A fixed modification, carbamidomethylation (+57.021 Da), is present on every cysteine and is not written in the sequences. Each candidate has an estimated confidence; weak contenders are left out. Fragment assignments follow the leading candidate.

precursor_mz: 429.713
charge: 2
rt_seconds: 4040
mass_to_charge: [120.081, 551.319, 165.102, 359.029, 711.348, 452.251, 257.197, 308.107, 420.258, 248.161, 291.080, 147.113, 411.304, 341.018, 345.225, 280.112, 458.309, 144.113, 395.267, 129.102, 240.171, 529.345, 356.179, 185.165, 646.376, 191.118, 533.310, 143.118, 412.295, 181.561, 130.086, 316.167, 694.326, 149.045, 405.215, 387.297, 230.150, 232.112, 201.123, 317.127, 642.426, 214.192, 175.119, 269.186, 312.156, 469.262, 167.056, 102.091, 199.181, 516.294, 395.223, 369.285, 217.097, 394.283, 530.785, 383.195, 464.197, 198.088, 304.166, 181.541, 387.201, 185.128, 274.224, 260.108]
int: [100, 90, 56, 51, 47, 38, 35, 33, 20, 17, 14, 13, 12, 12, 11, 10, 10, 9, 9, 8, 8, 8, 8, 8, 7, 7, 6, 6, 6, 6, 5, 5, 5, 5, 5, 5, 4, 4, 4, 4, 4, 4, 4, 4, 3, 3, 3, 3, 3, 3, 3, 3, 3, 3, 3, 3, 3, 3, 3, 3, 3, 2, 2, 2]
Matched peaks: {"147.113": "y(1) +K", "248.161": "y(2) +T", "452.251": "y(4) +GF", "551.319": "y(5) +V", "711.348": "y(6) +C", "356.179": "y(6)++", "308.107": "b(2) +FC", "464.197": "b(4) +VG", "129.102": "y(1)-H2O", "130.086": "y(1)-NH3", "230.150": "y(2)-H2O", "533.310": "y(5)-H2O", "694.326": "y(6)-NH3", "280.112": "a(2)", "232.112": "internal-CV-CO", "260.108": "internal-CV", "304.166": "internal-VGF", "317.127": "internal-CVG", "405.215": "internal-VGFT", "120.081": "imm. F"}
Top candidate: FCVGFTK
Confidence: firm, 99%
PTMs: only the fixed ones
Theoretical neutral mass: 857.4106 Da
Intensity explained: 52%
Backbone bonds with an ion: 6 of 6
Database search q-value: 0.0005
Precursor neutral mass: 857.411 Da
Residues whose order the peaks leave open: none

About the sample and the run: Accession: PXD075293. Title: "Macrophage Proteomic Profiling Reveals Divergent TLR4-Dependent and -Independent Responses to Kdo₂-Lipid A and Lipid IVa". Sample: Mus musculus. Immortalized mouse bone-marrow-derived macrophages were stimulated with hexa-acylated Kdo2-lipid A or tetra-acylated lipid IVa extracellularly, by transfection, or by Pam3CSK4 priming followed by transfection (non-canonical inflammasome stimulation), and profiled by label-free proteomics. These runs are a pilot comparing acyloxyacyl hydrolase (AOAH) knockout and wild-type macrophages under double stimulation with Kdo2-lipid A. Enzymatic digestion was performed using trypsin. Instrument used: LTQ Orbitrap Elite. Fragmentation used: HCD.